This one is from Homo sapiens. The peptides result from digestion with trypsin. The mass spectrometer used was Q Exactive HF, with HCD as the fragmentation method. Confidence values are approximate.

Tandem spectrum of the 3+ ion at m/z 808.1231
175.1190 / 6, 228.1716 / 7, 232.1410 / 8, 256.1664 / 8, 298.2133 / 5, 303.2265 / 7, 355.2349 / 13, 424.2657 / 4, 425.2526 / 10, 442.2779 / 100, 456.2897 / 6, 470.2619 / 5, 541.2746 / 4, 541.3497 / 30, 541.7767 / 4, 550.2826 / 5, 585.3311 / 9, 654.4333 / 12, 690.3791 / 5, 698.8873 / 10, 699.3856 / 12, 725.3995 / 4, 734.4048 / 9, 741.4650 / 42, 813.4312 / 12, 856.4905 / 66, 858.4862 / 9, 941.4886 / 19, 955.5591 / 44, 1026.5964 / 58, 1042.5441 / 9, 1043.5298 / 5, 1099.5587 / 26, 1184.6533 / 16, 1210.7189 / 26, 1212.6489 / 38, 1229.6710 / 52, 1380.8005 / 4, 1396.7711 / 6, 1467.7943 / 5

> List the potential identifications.
ISVREPMQTGIK[+56.0262]AVDSLVPIGR
Certainty: 90%
Other contenders: none found

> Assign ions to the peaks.
175.1190,y1+
232.1410,y2+
442.2779,y4+
541.3497,y5+
654.4333,y6+
741.4650,y7+
856.4905,y8+
955.5591,y9+
1026.5964,y10+
1210.7189,y11+
456.2897,b4+
585.3311,b5+
813.4312,b7+
941.4886,b8+
1042.5441,b9+
1099.5587,b10+
550.2826,b10++
1212.6489,b11+
1396.7711,b12+
698.8873,b12++
1467.7943,b13+
734.4048,b13++
424.2657,y4-H2O+
425.2526,y4-NH3+
541.2746,b10-H2O++
541.7767,b10-NH3++
690.3791,b12-NH3++
725.3995,b13-H2O++
1184.6533,a11+
228.1716,internal K[+56.0262]A-CO
256.1664,internal K[+56.0262]A
298.2133,internal IK[+56.0262]
355.2349,internal GIK[+56.0262]
470.2619,internal K[+56.0262]AVD
699.3856,b12++ iso1